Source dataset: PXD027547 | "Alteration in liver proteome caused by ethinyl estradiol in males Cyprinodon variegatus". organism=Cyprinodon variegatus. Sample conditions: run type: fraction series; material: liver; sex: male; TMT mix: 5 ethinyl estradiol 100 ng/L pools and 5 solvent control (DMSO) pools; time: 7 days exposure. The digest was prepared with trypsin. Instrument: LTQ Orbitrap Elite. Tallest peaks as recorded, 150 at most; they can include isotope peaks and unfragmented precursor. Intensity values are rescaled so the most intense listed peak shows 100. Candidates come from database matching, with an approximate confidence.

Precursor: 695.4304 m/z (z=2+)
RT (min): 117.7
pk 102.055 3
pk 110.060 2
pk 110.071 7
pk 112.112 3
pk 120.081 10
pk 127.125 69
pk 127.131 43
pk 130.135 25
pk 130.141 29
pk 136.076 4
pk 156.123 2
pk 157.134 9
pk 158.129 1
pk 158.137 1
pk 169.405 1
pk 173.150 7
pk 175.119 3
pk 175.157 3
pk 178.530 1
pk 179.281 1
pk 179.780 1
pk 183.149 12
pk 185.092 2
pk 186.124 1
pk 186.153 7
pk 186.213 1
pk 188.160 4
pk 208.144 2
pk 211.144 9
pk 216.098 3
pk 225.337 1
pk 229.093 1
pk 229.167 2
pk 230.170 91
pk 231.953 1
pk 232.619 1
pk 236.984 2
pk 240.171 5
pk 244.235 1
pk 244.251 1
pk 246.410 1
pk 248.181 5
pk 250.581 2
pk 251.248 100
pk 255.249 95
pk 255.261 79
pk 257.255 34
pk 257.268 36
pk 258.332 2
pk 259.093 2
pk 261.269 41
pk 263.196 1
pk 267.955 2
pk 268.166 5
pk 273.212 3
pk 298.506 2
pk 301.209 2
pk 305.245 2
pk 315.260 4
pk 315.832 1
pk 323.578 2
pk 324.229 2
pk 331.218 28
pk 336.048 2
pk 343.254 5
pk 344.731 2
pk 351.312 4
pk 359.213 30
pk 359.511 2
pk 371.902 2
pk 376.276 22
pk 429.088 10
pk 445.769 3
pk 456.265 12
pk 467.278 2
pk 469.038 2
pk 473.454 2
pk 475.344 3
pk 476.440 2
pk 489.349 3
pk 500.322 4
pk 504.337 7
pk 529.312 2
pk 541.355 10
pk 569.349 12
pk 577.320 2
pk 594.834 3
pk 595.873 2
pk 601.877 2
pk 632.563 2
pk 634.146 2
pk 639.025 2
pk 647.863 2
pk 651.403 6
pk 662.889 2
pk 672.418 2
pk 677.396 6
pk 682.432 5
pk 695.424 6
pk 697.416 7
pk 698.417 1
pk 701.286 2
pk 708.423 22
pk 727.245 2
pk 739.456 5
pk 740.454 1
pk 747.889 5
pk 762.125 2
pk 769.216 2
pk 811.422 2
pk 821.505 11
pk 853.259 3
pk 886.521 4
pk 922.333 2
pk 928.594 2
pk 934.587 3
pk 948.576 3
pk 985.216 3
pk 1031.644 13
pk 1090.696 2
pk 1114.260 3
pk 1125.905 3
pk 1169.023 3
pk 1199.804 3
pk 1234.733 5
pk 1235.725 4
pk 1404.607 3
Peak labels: 376.276 [y1 +K[TMT6plex]], 504.337 [y2 +Q], 651.403 [y3 +F], 708.423 [y4 +G], 821.505 [y5 +L], 934.587 [y6 +I], 1031.644 [y7 +P], 359.213 [b1 +[TMT6plex]-E], 456.265 [b2 +P], 569.349 [b3 +I], 682.432 [b4 +L], 739.456 [b5 +G], 886.521 [b6 +F], 331.218 [a1], 541.355 [a3], 695.424 [p++], 324.229 [int PIL], 102.055 [Imm-E], 120.081 [Imm-F], 230.170 [whole tag], 127.125 [reporter], 127.131 [reporter], 130.135 [reporter], 130.141 [reporter], 740.454 [b5 iso1]
Best candidate: [TMT6plex]-EPILGFQK[TMT6plex] (prob. 99%)
Formula: C60[13C]8H110N12[15N]2O16
Calculated monoisotopic mass: 1388.8433 Da
Bond coverage: 7 of 7
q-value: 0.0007
Observed mass: 1388.846 Da
Order taken from the database: none